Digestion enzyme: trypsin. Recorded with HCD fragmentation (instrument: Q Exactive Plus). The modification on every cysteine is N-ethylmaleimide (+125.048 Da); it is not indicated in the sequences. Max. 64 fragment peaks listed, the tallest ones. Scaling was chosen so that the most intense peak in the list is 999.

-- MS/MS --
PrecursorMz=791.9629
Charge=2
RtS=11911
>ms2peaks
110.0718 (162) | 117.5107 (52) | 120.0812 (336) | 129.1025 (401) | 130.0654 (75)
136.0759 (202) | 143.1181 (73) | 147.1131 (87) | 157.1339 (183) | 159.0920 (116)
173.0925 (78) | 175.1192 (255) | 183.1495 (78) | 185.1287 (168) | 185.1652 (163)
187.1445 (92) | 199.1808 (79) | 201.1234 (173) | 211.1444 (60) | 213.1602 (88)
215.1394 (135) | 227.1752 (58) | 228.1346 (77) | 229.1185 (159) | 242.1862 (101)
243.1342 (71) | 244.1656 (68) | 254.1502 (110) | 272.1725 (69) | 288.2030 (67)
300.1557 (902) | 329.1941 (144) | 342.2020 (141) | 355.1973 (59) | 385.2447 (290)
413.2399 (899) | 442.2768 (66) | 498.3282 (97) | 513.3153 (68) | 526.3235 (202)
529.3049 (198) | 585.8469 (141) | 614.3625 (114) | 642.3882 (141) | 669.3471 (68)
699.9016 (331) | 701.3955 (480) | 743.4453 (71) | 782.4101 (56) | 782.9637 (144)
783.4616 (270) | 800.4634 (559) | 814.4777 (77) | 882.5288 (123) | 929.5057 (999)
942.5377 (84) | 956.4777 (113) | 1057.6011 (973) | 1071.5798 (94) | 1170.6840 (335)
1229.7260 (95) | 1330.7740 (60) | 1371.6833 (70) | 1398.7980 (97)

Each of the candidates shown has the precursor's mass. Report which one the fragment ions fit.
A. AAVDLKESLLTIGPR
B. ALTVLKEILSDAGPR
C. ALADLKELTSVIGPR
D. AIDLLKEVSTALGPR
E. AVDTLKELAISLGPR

Final answer: D, AIDLLKEVSTALGPR.

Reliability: high, 99%
Labelled peaks: {"a2": 157.13, "internal TA": 173.09, "y1": 175.12, "b2": 185.13, "internal LL-CO": 199.18, "internal ID-CO": 201.12, "internal LL": 227.18, "internal ID": 229.12, "internal LK": 242.19, "y2": 272.17, "b3": 300.16, "y3": 329.19, "internal IDL": 342.20, "a4": 385.24, "b4": 413.24, "y4": 442.28, "a5": 498.33, "y5": 513.32, "b5": 526.32, "y10²⁺": 529.30, "y11²⁺": 585.85, "y6": 614.36, "y12²⁺": 642.39, "y13²⁺": 699.90, "y7": 701.40, "parent-H2O²⁺": 782.96, "b7": 783.46, "y8": 800.46, "b8": 882.53, "y9": 929.51, "y10": 1057.60, "y11": 1170.68, "y13": 1398.80}